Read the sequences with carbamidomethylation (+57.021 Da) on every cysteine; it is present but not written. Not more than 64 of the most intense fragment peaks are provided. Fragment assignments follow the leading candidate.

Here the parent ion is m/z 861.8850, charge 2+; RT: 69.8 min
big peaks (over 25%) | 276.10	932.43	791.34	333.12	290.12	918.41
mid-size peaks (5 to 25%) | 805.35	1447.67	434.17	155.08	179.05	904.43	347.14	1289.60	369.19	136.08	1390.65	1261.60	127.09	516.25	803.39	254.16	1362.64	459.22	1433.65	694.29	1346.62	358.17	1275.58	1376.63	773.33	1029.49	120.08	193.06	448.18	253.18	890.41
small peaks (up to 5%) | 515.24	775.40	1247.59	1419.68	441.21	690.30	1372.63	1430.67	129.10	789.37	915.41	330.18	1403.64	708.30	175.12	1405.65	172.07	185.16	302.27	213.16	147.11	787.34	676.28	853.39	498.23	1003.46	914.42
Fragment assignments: 147.11 y1 +K, 1003.46 y9, 172.07 b2 +GN, 129.10 y1-H2O, 1376.63 y13-NH3, 120.08 imm. F
Sequences that fit:
  GNASGDAFTFFTSSDAK, probability 0.55
Measured neutral mass: 1721.755 Da

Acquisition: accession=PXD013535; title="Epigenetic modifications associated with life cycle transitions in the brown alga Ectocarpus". The specimen is from Ectocarpus siliculosus. Experimental condition: strain: Ec32; material: histones from isolated nuclei; extract: acid-extracted histones, SDS-PAGE gel band, protease digest. Enzyme used for proteolysis: trypsin. Spectra from Q Exactive HF-X, fragmentation method HCD.